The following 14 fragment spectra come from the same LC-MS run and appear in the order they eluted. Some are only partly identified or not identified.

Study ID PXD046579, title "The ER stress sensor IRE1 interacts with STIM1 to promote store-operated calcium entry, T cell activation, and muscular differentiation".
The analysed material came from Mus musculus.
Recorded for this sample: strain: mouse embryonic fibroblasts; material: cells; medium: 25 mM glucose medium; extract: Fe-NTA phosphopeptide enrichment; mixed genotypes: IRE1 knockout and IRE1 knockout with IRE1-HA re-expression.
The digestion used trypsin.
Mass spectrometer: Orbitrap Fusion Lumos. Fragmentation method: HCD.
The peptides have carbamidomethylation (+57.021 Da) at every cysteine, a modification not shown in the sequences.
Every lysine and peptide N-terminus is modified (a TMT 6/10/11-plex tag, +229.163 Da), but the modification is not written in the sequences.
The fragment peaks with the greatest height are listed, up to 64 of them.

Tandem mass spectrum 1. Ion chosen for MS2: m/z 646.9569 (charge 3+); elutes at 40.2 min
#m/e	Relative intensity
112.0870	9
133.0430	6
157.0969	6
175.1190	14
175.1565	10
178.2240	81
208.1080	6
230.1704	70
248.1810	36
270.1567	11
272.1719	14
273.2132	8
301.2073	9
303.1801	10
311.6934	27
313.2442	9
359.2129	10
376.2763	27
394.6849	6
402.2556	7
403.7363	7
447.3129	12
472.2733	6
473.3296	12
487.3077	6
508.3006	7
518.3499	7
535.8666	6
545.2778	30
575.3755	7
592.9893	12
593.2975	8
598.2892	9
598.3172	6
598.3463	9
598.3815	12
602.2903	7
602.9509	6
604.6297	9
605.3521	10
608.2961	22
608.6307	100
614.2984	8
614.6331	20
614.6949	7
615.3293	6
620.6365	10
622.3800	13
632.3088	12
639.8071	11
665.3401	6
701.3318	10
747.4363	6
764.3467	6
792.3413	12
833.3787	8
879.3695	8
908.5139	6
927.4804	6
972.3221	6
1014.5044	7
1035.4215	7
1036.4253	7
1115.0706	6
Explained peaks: R-NH3 immonium 112.0870, C(cam) immonium 133.0430, y1 175.1190, whole tag 230.1704, y2 272.1719, y5-NH3(2+) 303.1801, y5(2+) 311.6934, b1 359.2129, a2 402.2556, y7(2+) 403.7363, y4-NH3 508.3006, b3 545.2778, y5-NH3 605.3521, precursor-H3PO4(3+) 614.2984, y5 622.3800, b4 632.3088, a5 764.3467, b5 792.3413, b6 879.3695, b8-H3PO4 1035.4215, b8-H3PO4 iso1 1036.4253
Candidates:
#1 EADSCSSS(+79.97)PSPPRPR (0.55)
#2 EADSCSSSPS(+79.97)PPRPR (0.25)
#3 EADSCSS(+79.97)SPSPPRPR (0.15)

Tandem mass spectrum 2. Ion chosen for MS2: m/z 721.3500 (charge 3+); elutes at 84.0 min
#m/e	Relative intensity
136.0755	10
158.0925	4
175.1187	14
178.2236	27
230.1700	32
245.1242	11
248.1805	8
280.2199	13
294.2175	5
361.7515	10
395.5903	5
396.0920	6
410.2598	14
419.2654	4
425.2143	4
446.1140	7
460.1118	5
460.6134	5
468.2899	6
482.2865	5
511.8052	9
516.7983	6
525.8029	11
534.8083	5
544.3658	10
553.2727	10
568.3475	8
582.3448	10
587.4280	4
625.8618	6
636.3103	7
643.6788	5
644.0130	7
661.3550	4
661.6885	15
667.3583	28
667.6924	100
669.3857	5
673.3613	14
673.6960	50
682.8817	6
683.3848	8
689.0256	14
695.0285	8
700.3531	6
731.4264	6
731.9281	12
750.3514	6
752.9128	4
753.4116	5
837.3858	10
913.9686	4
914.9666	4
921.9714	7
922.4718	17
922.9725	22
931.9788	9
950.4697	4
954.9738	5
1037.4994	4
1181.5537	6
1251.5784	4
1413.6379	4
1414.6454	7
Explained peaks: Y immonium 136.0755, y1-NH3 158.0925, y1 175.1187, whole tag 230.1700, y2-NH3 245.1242, b1(2+) 294.2175, b3-H3PO4(2+) 410.2598, y3 425.2143, b5-H3PO4(2+) 482.2865, b6-H3PO4(2+) 525.8029, y5 553.2727, b7-H3PO4(2+) 582.3448, b1 587.4280, b8-H3PO4(2+) 625.8618, y6-CH4SO 636.3103, b9-H3PO4(2+) 682.8817, b9-H3PO4(2+) iso1 683.3848, y7-CH4SO 750.3514, y8-CH4SO 837.3858, y9-CH4SO 950.4697, y10-CH4SO 1037.4994, y12-CH4SO 1181.5537
Candidates:
#1 KYS(+79.97)GSSLSNM(+15.99)GAYSR (0.60)
#2 KYSGS(+79.97)SLSNM(+15.99)GAYSR (0.35)

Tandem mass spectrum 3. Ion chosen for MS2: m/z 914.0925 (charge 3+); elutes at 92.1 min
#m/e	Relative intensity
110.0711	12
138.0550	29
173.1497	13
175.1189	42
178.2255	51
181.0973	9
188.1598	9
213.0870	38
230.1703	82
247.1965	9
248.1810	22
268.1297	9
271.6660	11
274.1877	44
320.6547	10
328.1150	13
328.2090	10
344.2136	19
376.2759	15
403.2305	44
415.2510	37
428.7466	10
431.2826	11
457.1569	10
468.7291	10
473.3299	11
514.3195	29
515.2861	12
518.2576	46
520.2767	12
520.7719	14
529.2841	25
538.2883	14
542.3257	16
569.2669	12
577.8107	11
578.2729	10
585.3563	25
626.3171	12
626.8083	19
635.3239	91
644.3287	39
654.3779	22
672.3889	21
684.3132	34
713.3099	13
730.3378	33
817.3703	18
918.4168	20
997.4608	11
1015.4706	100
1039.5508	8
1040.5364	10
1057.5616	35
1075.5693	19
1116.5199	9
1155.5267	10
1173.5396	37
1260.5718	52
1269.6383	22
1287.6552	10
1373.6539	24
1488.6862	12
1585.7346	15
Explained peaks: y1 175.1189, internal-PD 213.0870, whole tag 230.1703, b3-H3PO4(2+) 271.6660, y2 274.1877, b3(2+) 320.6547, internal-PDD 328.1150, b4-H3PO4(2+) 328.2090, y3 403.2305, b6-H3PO4(2+) 428.7466, internal-PDDE 457.1569, b6-H2O(2+) 468.7291, y4 518.2576, b8-H3PO4(2+) 529.2841, b3-H3PO4 542.3257, b8-H2O(2+) 569.2669, b9-H3PO4(2+) 577.8107, b8(2+) 578.2729, b10-H3PO4(2+) 635.3239, b10(2+) 684.3132, y6-NH3 713.3099, y6 730.3378, y7 817.3703, y8 918.4168, y9-H2O 997.4608, y9 1015.4706, b8-H3PO4 1057.5616, y10 1116.5199, b8 1155.5267, y11 1173.5396, y12 1260.5718, b10-H3PO4 1269.6383, y13 1373.6539, y14 1488.6862, y15 1585.7346
Candidates:
#1 S(+79.97)RSLSNSNPDISGTPTSPDDEVR (0.65)
#2 SRS(+79.97)LSNSNPDISGTPTSPDDEVR (0.35)

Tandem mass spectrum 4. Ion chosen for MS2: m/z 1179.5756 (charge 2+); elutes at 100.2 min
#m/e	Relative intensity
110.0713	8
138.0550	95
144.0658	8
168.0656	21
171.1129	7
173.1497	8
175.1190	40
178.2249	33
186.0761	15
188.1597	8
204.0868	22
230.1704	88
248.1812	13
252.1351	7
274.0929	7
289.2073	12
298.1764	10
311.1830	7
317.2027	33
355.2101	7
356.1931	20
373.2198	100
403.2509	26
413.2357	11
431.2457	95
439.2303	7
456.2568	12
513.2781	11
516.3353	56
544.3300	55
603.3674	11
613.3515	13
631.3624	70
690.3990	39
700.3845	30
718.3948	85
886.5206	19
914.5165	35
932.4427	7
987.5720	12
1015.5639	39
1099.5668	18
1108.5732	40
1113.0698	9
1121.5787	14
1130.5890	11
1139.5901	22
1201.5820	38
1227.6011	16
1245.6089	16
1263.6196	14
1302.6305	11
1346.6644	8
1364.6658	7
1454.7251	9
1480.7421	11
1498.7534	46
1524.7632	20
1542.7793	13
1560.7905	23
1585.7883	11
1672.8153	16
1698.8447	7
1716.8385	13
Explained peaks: y1 175.1190, whole tag 230.1704, a1 289.2073, internal-PVT 298.1764, b1 317.2027, y3-H2O 355.2101, y3-NH3 356.1931, y3 373.2198, a2 403.2509, b2-H2O 413.2357, b2 431.2457, y4-H3PO4 456.2568, a3 516.3353, b3 544.3300, a4 603.3674, b4-H2O 613.3515, b4 631.3624, a5 690.3990, b5-H2O 700.3845, b5 718.3948, a7 886.5206, b7 914.5165, a8 987.5720, b8 1015.5639, precursor-H3PO4(2+) 1130.5890, y13-H3PO4 1245.6089, y14-H3PO4 1346.6644, y16-H3PO4 1542.7793, y18-H3PO4 1716.8385
Candidates:
#1 SNISSPVTPTAASSSSTT(+79.97)PTR (0.75)
#2 SNISSPVTPTAAS(+79.97)SSSTTPTR (0.05)

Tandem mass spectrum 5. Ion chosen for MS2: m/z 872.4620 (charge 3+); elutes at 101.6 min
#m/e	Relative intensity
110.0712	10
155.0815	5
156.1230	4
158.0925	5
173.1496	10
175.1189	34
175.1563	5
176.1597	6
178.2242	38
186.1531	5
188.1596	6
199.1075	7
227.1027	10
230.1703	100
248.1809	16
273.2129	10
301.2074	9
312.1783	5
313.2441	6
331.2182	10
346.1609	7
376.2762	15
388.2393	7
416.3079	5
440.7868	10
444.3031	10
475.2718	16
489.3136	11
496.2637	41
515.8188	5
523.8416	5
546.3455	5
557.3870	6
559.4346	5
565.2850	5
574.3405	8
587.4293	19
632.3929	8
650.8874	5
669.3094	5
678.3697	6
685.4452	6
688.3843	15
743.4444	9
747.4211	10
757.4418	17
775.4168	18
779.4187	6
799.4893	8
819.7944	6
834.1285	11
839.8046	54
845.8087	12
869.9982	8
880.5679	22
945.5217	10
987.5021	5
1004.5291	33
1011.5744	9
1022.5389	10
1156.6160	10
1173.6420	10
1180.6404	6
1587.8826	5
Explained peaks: H immonium 110.0712, y1-NH3 158.0925, y1 175.1189, whole tag 230.1703, a1 273.2129, b1 301.2074, y2 312.1783, b2 388.2393, b3 475.2718, y4 496.2637, a4 546.3455, y5-H3PO4 565.2850, b4 574.3405, y6-H3PO4 678.3697, b5 688.3843, a6 747.4211, b11(2+) 757.4418, b6 775.4168, y7-H3PO4 779.4187, precursor-H3PO4(3+) 839.8046, b13(2+) 869.9982, y9-H3PO4 1004.5291, b16-H3PO4(2+) 1011.5744, b10 1156.6160
Candidates:
#1 ASSVNSPLGNKPQTLS(+79.97)PSHR (0.99)
Theoretical neutral mass: 2614.3634 Da
Precursor error: +0.3 ppm

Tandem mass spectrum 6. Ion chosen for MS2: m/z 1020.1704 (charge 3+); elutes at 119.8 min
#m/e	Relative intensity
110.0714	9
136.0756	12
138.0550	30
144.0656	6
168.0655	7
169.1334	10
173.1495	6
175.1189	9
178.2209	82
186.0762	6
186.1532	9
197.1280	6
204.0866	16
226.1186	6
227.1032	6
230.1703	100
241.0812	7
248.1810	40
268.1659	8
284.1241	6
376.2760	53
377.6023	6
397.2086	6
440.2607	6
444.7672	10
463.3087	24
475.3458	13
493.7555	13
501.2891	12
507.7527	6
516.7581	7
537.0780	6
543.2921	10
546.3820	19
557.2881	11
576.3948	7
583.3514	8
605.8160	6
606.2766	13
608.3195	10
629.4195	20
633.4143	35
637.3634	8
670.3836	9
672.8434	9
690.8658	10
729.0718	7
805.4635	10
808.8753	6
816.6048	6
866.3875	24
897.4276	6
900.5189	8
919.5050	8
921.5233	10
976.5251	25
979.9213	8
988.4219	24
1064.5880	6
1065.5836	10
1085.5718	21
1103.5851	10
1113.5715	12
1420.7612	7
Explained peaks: whole tag 230.1703, internal-PVA 268.1659, y1 376.2760, internal-PVAE 397.2086, y2 463.3087, b7-H3PO4(2+) 507.7527, b8-H3PO4(2+) 557.2881, y3 576.3948, b3-H2O 583.3514, b9-H3PO4(2+) 605.8160, b8(2+) 606.2766, y4 633.4143, b4-H3PO4 670.3836, b11-H3PO4(2+) 690.8658, y6 805.4635, y7 919.5050, y8 976.5251, b8-H3PO4 1113.5715
Candidates:
#1 RQSS(+79.97)PSCVPVAETSSSIGNGDGISK (0.60)
#2 RQS(+79.97)SPSCVPVAETSSSIGNGDGISK (0.20)
#3 RQSSPS(+79.97)CVPVAETSSSIGNGDGISK (0.15)

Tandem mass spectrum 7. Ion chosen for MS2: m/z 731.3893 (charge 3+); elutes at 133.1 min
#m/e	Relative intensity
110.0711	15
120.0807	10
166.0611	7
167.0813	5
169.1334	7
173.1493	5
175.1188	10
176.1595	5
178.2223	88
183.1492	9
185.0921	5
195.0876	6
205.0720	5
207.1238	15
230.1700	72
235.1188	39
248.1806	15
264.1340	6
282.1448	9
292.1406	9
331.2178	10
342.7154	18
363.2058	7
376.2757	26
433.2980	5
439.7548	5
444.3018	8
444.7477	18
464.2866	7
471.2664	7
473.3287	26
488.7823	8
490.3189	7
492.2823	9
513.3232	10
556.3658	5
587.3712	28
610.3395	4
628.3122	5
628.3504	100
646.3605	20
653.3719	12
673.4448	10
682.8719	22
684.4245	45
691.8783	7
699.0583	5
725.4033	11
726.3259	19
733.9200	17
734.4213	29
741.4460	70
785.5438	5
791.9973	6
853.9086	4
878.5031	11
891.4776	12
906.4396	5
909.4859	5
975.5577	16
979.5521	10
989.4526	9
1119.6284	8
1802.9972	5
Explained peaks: H immonium 110.0711, internal-PS-H2O 167.0813, internal-PS 185.0921, internal-HG 195.0876, internal-PH-CO 207.1238, whole tag 230.1700, internal-PH 235.1188, internal-PPS-H2O 264.1340, internal-PPS 282.1448, internal-PHG 292.1406, b1 331.2178, y4(2+) 342.7154, y1 376.2757, y6(2+) 439.7548, b2 444.3018, y2 490.3189, internal-PPSPL 492.2823, b3-H3PO4 513.3232, y3 587.3712, b4-H3PO4 628.3504, y4 684.4245, b5-H3PO4 725.4033, b4 726.3259, y12(2+) 733.9200, y12(2+) iso1 734.4213, y5 741.4460, y6 878.5031, b7-H3PO4 909.4859, y7 975.5577, b7-H2O 989.4526, b9-H3PO4 1119.6284
Candidates:
#1 TLS(+79.97)DPPSPLPHGPPNK (0.99)
Theoretical neutral mass: 2191.1444 Da
Precursor error: +0.8 ppm

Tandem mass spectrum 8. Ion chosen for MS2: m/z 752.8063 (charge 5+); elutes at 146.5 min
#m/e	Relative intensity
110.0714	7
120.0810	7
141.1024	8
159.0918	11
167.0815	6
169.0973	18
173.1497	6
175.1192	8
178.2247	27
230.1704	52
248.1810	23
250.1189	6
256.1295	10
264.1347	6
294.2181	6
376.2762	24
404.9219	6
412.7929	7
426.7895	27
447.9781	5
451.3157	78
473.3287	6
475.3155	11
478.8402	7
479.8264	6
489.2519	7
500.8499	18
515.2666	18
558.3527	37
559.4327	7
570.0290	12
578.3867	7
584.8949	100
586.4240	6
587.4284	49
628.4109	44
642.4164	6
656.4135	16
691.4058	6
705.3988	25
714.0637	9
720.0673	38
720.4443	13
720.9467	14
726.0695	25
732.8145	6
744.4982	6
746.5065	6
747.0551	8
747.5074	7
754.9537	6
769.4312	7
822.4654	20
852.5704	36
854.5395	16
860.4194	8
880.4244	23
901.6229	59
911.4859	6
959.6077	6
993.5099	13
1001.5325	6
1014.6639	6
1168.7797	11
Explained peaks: internal-PA-CO 141.1024, W immonium 159.0918, internal-PA 169.0973, whole tag 230.1704, internal-SPA 256.1295, b1(2+) 294.2181, y1 376.2762, b4(2+) 426.7895, y4(2+) 451.3157, b5(2+) 475.3155, y5(2+) 500.8499, b7-H3PO4(2+) 558.3527, a1 559.4327, y7(2+) 584.8949, b1 587.4284, y8(2+) 628.4109, b9-H3PO4(2+) 656.4135, b9(2+) 705.3988, b10-H3PO4(2+) 720.4443, b10-H3PO4(2+) iso1 720.9467, b10(2+) 769.4312, b4 852.5704, y4 901.6229, b13-H3PO4(2+) 911.4859, y7 1168.7797
Candidates:
#1 KPPAPPS(+79.97)PVQSQS(+79.97)PSTNWSPAVPAKK (0.70)
#2 KPPAPPS(+79.97)PVQS(+79.97)QSPSTNWSPAVPAKK (0.10)
#3 KPPAPPS(+79.97)PVQSQSPS(+79.97)TNWSPAVPAKK (0.05)

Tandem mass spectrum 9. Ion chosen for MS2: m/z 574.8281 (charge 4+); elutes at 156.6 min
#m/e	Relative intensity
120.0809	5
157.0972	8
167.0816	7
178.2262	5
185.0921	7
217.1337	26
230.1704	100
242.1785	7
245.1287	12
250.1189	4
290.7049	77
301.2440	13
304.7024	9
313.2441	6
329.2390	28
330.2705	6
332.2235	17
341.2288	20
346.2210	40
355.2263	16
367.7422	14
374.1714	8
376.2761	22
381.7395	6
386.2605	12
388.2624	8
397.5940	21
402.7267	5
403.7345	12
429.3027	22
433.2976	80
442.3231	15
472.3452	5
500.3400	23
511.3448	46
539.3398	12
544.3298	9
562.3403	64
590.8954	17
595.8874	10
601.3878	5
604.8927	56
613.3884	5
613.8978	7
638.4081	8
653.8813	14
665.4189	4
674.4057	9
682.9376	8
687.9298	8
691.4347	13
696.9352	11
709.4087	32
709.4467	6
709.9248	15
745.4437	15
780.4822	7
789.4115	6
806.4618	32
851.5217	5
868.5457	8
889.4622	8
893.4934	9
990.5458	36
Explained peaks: F immonium 120.0809, internal-PS-CO 157.0972, internal-PS-H2O 167.0816, internal-PS 185.0921, internal-PF-CO 217.1337, whole tag 230.1704, internal-PF 245.1287, a1 301.2440, b1 329.2390, internal-PFE 374.1714, y1 376.2761, y5(2+) 403.7345, internal-AK 429.3027, y2 433.2976, b2 442.3231, internal-AAK 500.3400, b3-H3PO4 511.3448, y3-H2O 544.3298, y3 562.3403, internal-TAAK 601.3878, b8-H3PO4(2+) 604.8927, internal-AKPS 613.3884, b8(2+) 653.8813, y8(2+) 674.4057, b10-H3PO4(2+) 696.9352, y4 709.4087, b5-H3PO4 709.4467, y9(2+) 709.9248, y10(2+) 745.4437, b6-H3PO4 780.4822, b5-H2O 789.4115, y5 806.4618, b7-H3PO4 851.5217, y6 893.4934, y7 990.5458
Candidates:
#1 VLS(+79.97)PTAAKPSPFEGK (0.99)
Theoretical neutral mass: 2295.2848 Da
Precursor error: -0.7 ppm

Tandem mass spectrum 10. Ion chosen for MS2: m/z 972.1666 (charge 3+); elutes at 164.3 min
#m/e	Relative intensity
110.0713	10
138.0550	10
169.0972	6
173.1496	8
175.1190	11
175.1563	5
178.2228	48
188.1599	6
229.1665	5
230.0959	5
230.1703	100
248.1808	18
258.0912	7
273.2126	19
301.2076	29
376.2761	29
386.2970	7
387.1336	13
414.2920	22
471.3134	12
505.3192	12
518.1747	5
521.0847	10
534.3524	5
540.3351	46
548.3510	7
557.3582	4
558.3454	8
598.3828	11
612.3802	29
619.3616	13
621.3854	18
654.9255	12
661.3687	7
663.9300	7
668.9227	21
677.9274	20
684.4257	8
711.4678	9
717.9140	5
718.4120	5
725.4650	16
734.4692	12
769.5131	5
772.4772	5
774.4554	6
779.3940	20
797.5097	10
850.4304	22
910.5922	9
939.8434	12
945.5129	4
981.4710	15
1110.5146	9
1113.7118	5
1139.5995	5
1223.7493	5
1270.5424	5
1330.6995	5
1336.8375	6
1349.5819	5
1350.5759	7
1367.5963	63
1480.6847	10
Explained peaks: internal-PC-CO 230.0959, whole tag 230.1703, internal-PC 258.0912, a1 273.2126, b1 301.2076, y1 376.2761, a2 386.2970, internal-PCE 387.1336, b2 414.2920, b3 471.3134, y2 505.3192, internal-PCEM 518.1747, b4-H3PO4 540.3351, b7-H3PO4(2+) 548.3510, b8-H3PO4(2+) 612.3802, y3 619.3616, b8(2+) 661.3687, b9-H3PO4(2+) 668.9227, internal-PTKQ 684.4257, b9(2+) 717.9140, b9(2+) iso1 718.4120, b10-H3PO4(2+) 725.4650, b10(2+) 774.4554, y4 779.3940, internal-PTKQL 797.5097, y5 850.4304, internal-PTKQLL 910.5922, y6 981.4710, y7 1110.5146, b8-H3PO4 1223.7493, y8 1270.5424, b9-H3PO4 1336.8375, y9-H2O 1349.5819, y9-NH3 1350.5759, y9 1367.5963, y10 1480.6847
Candidates:
#1 ALGS(+79.97)PTKQLLPCEMACNEK (0.65)
#2 ALGSPT(+79.97)KQLLPCEMACNEK (0.35)

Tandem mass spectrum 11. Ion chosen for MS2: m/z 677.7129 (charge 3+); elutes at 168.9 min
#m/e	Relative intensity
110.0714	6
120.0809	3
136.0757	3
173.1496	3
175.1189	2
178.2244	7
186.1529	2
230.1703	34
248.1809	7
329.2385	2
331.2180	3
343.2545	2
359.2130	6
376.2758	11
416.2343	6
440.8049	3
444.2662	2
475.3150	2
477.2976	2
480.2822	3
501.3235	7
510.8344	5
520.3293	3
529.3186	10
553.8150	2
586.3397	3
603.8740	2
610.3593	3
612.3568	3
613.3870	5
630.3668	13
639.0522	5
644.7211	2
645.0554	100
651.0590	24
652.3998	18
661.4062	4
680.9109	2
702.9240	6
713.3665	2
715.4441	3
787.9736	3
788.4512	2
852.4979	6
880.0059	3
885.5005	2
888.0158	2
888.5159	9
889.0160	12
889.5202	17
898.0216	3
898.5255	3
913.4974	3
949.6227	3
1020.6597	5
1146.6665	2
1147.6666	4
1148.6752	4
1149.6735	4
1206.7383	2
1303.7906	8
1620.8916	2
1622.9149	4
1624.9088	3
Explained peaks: F immonium 120.0809, whole tag 230.1703, a1 331.2180, b1 359.2130, y1 376.2758, b2 416.2343, y3(2+) 440.8049, y4-H3PO4(2+) 475.3150, a3 501.3235, y5-H3PO4(2+) 510.8344, b3 529.3186, y6-H3PO4(2+) 603.8740, b4-H2O 612.3568, b4 630.3668, precursor-H3PO4(3+) 645.0554, y7-H3PO4(2+) 652.3998, y8-H3PO4(2+) 702.9240, y10-H3PO4(2+) 787.9736, a6 885.5005, b6 913.4974, y4-H3PO4 949.6227, y5-H3PO4 1020.6597, y6-H3PO4 1206.7383, y7-H3PO4 1303.7906
Candidates:
#1 EGITPWAS(+79.97)FKK (0.99)
Theoretical neutral mass: 2030.1210 Da
Precursor error: -2.1 ppm

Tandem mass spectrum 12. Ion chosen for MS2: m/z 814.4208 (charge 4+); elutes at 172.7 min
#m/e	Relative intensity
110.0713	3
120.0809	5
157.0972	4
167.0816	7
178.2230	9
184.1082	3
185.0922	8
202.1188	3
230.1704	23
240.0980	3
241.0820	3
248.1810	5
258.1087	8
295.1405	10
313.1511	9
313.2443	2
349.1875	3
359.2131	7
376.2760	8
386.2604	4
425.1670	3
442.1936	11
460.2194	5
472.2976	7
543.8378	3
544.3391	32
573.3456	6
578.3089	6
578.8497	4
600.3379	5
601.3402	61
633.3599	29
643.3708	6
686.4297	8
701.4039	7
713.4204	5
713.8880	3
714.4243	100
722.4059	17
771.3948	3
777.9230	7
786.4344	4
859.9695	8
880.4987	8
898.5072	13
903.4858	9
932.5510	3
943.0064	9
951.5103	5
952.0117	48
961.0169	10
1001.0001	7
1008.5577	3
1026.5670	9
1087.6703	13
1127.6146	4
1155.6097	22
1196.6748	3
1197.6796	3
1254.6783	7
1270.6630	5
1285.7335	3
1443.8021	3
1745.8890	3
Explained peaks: F immonium 120.0809, internal-PS-CO 157.0972, internal-PS-H2O 167.0816, internal-PS 185.0922, whole tag 230.1704, internal-QE-H2O 240.0980, internal-QE 258.1087, internal-PSQ-H2O 295.1405, internal-PSQ 313.1511, b1 359.2131, y1 376.2760, internal-PSQE 442.1936, internal-PSFQ 460.2194, b2 472.2976, y5(2+) 544.3391, a3 573.3456, y6-H3PO4(2+) 578.8497, b3 601.3402, y3 633.3599, y7-H3PO4(2+) 643.3708, a4 686.4297, b4 714.4243, y9-H3PO4(2+) 722.4059, y9(2+) 771.3948, y10-H3PO4(2+) 786.4344, y11-H3PO4(2+) 859.9695, b6-H2O 880.4987, b6 898.5072, y12-H3PO4(2+) 903.4858, y13-H3PO4(2+) 952.0117, y13(2+) 1001.0001, b7-H2O 1008.5577, b7 1026.5670, y5 1087.6703, a8 1127.6146, b8 1155.6097, b9 1254.6783, y7-H3PO4 1285.7335, y9-H3PO4 1443.8021
Candidates:
#1 ELELPSQEVPSFQGTES(+79.97)PKPCK (0.98)
Theoretical neutral mass: 3253.6550 Da
Precursor error: -0.3 ppm

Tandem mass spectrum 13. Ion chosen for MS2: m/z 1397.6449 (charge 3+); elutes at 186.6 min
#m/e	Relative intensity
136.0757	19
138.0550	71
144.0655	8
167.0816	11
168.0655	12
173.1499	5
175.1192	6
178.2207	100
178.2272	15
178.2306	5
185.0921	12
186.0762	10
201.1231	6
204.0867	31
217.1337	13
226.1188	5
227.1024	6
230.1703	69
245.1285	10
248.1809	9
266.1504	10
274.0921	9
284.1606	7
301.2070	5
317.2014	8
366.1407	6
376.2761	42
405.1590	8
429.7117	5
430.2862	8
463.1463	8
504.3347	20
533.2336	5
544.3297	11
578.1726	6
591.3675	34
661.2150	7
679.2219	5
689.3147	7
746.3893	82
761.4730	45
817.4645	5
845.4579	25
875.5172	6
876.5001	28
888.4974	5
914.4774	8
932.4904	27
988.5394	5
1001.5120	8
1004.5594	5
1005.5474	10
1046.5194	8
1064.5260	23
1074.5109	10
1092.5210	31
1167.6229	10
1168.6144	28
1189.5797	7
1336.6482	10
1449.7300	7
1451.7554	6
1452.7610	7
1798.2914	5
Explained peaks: Y immonium 136.0757, whole tag 230.1703, internal-PSV-H2O 266.1504, internal-PSV 284.1606, b1 317.2014, y1 376.2761, internal-CPF 405.1590, b2 430.2862, y2 504.3347, b3 544.3297, y3 591.3675, internal-PFLESD 689.3147, b5 746.3893, y5 761.4730, a6 817.4645, b6 845.4579, y6 875.5172, b7-H2O 914.4774, b7 932.4904, y7 1004.5594, a8 1064.5260, b8-H2O 1074.5109, b8 1092.5210, y8 1167.6229, b9 1189.5797, b10 1336.6482, b11 1449.7300
Candidates:
#1 SLNSDVSCPFLESDLAYSDDDT(+79.97)PSVYENGLSQK (0.40)
#2 SLNSDVSCPFLESDLAYSDDDTPS(+79.97)VYENGLSQK (0.20)
#3 SLNSDVSCPFLES(+79.97)DLAYSDDDTPSVYENGLSQK (0.15)
#4 SLNSDVSCPFLESDLAYS(+79.97)DDDTPSVYENGLSQK (0.15)

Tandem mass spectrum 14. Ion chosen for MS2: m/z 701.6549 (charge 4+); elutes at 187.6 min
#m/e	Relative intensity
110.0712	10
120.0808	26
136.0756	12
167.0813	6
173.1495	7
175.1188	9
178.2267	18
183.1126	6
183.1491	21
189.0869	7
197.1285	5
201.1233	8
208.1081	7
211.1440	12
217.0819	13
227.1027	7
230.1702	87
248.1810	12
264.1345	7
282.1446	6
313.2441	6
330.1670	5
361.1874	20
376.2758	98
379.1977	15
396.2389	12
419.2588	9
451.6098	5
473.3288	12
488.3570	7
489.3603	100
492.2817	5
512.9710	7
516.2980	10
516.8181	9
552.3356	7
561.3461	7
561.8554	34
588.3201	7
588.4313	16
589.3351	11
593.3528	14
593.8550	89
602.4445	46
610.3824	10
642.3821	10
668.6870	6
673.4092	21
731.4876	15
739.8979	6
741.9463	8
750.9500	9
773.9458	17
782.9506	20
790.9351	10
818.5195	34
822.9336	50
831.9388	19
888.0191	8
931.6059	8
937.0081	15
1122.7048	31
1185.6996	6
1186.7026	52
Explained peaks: internal-LS-H2O 183.1126, internal-PL-CO 183.1491, internal-SE-CO 189.0869, internal-LS 201.1233, internal-PL 211.1440, internal-SE 217.0819, whole tag 230.1702, internal-PPS-H2O 264.1345, internal-PPS 282.1446, internal-LSE 330.1670, y1 376.2758, internal-PPPS 379.1977, y2 489.3603, internal-PPSPL 492.2817, b5(2+) 516.8181, b6(2+) 552.3356, internal-PPPSPL 589.3351, b7-H3PO4(2+) 593.8550, y3 602.4445, b8-H3PO4(2+) 642.3821, y4 731.4876, b9(2+) 739.8979, b11-H3PO4(2+) 782.9506, y5 818.5195, b11-H2O(2+) 822.9336, b11(2+) 831.9388, b13-H3PO4(2+) 888.0191, y6 931.6059, b13(2+) 937.0081, b7-H3PO4 1186.7026
Candidates:
#1 M(+15.99)LGQKAT(+79.97)PPPSPLLSELLK (0.99)
Theoretical neutral mass: 2802.5939 Da
Precursor error: -1.2 ppm